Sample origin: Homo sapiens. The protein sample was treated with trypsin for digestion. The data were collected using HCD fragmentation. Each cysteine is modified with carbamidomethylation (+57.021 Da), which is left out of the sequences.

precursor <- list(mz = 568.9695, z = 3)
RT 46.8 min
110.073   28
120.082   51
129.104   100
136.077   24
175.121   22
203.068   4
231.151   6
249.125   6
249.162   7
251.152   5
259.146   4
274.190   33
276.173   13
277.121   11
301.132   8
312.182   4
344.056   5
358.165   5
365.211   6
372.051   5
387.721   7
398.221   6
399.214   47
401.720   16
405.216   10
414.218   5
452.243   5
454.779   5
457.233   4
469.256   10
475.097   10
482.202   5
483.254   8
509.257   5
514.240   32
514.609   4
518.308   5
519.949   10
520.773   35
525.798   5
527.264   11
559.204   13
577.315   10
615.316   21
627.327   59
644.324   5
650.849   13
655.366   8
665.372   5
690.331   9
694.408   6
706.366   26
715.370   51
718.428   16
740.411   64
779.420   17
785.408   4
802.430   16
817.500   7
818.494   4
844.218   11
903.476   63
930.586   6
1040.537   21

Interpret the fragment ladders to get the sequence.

The precursor's neutral mass is 1703.887 Da, given m/z 568.9695 and charge 3+.

y ladder, starting at 19.018 for water plus a proton, read from the C-terminus:
y1 175.121: +156.103 = R
y2 312.182: +137.061 = H
y3 399.214: +87.032 = S
y4 514.240: +115.026 = D
y5 627.327: +113.087 = L/I
y6 740.411: +113.084 = L/I
y7 903.476: +163.065 = Y
y8 1040.537: +137.061 = H
The last y ion falls 664.36 short of MH+, which corresponds to a gap (residues unknown)

Series: b; read from: N-terminus; start: a proton (1.007):
b2 276.173: +275.166 = tentatively F + K, order unknown
b3 405.216: +129.043 = E
b5 665.372: +260.156 = tentatively F + L/I, order unknown
b6 802.430: +137.058 = H

Together the steps give [275.166]E[260.156]HYLLDSHR, with each open stretch written as its mass. Read L as L or I.

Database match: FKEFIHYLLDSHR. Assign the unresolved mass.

FK accounts for the 275.166 gap (calc. 275.163).
FI accounts for the 260.156 gap (calc. 260.152).
The peptide's calculated mass is 1703.878 Da.

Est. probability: 0.99
Peak labels:
110.073 → immonium H
120.082 → immonium F
136.077 → immonium Y
175.121 → y1
203.068 → internal DS
249.125 → internal EF-CO
251.152 → internal IH
259.146 → b2-NH3
276.173 → b2
277.121 → internal EF
301.132 → internal HY
312.182 → y2
398.221 → internal FIH
399.214 → y3
401.720 → b6²⁺
405.216 → b3
414.218 → internal IHY
452.243 → y7²⁺
483.254 → b7²⁺
514.240 → y4
519.949 → y12³⁺
520.773 → y8²⁺
527.264 → internal EFIH
577.315 → y9²⁺
627.327 → y5
650.849 → y10²⁺
665.372 → b5
706.366 → y11-H2O²⁺
715.370 → y11²⁺
740.411 → y6
779.420 → y12²⁺
785.408 → b6-NH3
802.430 → b6
903.476 → y7
1040.537 → y8